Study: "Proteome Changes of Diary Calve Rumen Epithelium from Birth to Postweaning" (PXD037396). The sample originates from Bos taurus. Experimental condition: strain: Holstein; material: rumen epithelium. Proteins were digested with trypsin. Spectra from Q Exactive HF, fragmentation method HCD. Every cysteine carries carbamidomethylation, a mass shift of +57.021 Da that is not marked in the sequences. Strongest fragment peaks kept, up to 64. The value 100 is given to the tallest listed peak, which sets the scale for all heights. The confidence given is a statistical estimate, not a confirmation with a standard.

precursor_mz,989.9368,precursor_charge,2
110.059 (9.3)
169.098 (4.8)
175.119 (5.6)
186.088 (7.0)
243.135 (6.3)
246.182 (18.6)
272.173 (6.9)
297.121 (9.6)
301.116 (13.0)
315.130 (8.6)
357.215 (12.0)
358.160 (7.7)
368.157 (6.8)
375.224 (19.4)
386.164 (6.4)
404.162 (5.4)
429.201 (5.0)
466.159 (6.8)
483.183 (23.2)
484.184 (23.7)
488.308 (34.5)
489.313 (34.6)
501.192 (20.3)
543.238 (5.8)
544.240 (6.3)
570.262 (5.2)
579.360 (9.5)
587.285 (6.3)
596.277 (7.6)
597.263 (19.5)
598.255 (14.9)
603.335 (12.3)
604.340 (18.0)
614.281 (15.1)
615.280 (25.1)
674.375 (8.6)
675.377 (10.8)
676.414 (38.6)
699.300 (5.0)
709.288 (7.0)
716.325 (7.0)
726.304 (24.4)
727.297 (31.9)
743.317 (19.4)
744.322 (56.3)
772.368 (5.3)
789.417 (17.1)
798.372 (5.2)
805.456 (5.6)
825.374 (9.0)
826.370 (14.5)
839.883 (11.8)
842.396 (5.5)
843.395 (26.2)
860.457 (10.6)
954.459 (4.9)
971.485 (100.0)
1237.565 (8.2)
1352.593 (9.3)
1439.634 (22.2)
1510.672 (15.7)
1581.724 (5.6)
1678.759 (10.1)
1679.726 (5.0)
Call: GDQPAASDSDDDEPPPLPR
Conf.: 99%
Modified residues: none | Precursor mass error: +1.9 ppm | Matched intensity: 17% | Cleavages seen: 11 of 18 | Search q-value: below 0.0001 | Source protein: Membrane-associated progesterone receptor component 1 (PGRMC1, Q17QC0) | Protein positions: 48-66 | Organism: Bos taurus | Precursor neutral mass: 1977.859 Da | Order not fixed by the main ion series: G1-Q3, S9-D12, P15-L17
Assigned peaks:
175.119 → y1
272.173 → y2
579.360 → y5
676.414 → y6
805.456 → y7
1237.565 → y11
1352.593 → y12
1439.634 → y13
1510.672 → y14
1581.724 → y15
1678.759 → y16
839.883 → y16^2
301.116 → b3